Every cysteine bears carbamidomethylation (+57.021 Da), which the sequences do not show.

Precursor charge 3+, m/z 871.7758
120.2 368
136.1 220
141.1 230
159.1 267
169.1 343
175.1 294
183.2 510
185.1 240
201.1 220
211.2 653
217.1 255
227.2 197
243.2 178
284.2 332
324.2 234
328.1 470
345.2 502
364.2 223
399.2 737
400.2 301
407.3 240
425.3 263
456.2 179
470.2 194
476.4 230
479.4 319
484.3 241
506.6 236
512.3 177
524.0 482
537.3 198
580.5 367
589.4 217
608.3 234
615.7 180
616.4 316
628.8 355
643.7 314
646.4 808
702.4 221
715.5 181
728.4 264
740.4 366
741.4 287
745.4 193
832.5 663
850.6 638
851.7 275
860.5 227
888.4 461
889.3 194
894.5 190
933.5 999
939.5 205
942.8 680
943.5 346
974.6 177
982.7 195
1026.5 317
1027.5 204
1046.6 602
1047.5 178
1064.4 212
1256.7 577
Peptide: LPVMTCWPDDAAPLITWGLTVTR, very strong, 99%
Chemical formula: C119H185N29O33S2; Calculated monoisotopic mass: 2612.3131 Da; Error: -2.9 ppm; Matched intensity: 41%; Backbone bonds with an ion: 14 of 22; Order not fixed by the main ion series: L1-P2, V3-C6, P8-D10, T20-T22
Peak assignments:
933.5: y8
646.4: y6
832.5: y7
211.2: b2
1046.6: y9
1256.7: y11
183.2: a2
524.0: y9 2+
888.4: b7
580.5: y10 2+
628.8: y11 2+
643.7: b11 2+
175.1: y1
159.1: W immonium
608.3: b10 2+
476.4: y4
702.4: b6
589.4: y5
889.3: b7 M+1
1047.5: y9 M+1

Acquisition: Recorded for this sample: organism: Salmonella enterica serovar Typhimurium; material: cells; medium: M9CA medium with glucose. Protease used: trypsin. Source instrument: Orbitrap Fusion Lumos. Low-resolution MS/MS; allow 0.5 m/z on fragment masses.